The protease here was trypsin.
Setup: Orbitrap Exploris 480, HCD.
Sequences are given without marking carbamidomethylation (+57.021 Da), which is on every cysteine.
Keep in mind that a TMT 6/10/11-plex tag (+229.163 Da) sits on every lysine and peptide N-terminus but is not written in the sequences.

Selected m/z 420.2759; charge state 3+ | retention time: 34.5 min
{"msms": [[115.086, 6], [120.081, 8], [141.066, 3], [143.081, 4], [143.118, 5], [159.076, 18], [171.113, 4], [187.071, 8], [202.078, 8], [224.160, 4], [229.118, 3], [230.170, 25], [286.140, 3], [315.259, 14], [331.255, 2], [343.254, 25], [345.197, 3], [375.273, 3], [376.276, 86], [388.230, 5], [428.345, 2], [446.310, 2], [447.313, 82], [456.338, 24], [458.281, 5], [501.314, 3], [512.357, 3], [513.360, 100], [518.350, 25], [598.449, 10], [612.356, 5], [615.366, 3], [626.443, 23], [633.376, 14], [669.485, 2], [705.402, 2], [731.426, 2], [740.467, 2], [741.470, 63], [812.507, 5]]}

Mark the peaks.
376.28: y1 | 447.31: y2 | 224.16: y2++ | 518.35: y3 | 633.38: y4 | 343.25: b1 | 456.34: b2 | 513.36: b3 | 626.44: b4 | 741.47: b5 | 812.51: b6 | 615.37: y4-H2O | 315.26: a1 | 428.35: a2 | 598.45: a4 | 115.09: int(AA-CO) | 143.08: int(AA) | 143.12: int(LG-CO) | 159.08: int(DA-CO) | 171.11: int(LG) | 187.07: int(DA) | 229.12: int(LD) | 286.14: int(GLD) | 230.17: tag ion

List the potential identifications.
ILGLDAAK
Match confidence: 99%

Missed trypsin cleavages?
No missed sites.